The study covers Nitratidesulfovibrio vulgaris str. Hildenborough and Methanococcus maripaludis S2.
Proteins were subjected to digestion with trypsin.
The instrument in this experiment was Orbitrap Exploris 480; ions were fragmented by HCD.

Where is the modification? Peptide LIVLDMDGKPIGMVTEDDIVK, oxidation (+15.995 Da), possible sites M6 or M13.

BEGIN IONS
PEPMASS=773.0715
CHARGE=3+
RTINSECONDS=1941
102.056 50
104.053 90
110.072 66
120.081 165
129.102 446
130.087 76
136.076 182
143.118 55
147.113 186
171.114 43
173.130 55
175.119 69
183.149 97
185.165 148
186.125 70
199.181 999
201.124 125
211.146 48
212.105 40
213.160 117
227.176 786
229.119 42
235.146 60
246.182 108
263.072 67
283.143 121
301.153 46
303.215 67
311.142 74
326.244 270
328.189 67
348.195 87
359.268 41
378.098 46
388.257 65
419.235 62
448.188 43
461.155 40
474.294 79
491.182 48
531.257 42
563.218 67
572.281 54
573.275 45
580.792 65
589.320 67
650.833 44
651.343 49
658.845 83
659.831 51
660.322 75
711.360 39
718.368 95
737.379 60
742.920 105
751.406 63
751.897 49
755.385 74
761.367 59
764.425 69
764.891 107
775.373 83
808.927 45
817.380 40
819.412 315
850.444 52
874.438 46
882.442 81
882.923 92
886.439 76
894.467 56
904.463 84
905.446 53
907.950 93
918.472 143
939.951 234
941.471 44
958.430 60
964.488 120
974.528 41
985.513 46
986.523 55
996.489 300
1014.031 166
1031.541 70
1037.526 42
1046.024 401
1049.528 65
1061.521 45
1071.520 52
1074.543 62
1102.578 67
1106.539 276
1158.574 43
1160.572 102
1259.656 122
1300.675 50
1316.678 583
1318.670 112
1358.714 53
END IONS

Modified at M6: LIVLDM[Oxidation]DGKPIGMVTEDDIVK. Take y12^2 at 658.845, y10 at 1106.539 and y12 at 1316.678: this evidence fits M6 and not M13.

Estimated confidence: near certain, 99%
Peak labels:
a2 199.181
b2 227.176
y12 1316.678
y1-18 129.102
y19^2 1046.024
y7 819.412
y18^2 996.489
y10 1106.539
b3 326.244
y17^2 939.951
y1 147.113
y19-64^2 1014.031
internal IV-28 185.165
y8 918.472
internal VT 201.124
y18-64^2 964.488
internal IV 213.160
y2 246.182
internal PI-28 183.149
y6 718.368
y17-64^2 907.950
imm. M 104.053
y12^2 658.845
y16^2 882.442
y4 474.294
y1-17 130.087
internal GK 186.125
y5 589.320
internal VLD 328.189
y20^2 1102.578
internal DM[Oxidation] 263.072
y9 1049.528
y14^2 751.406
internal IG-28 143.118
internal VT-28 173.130
imm. E 102.056
internal LDM[Oxidation]D 491.182
internal PI 211.146
internal DM[Oxidation]D 378.098
internal DGK 301.153
y15^2 808.927
internal IG 171.114
internal M[Oxidation]DGK 448.188
internal LD 229.119
y19-17^2 1037.526
y3 359.268
internal TEDD 461.155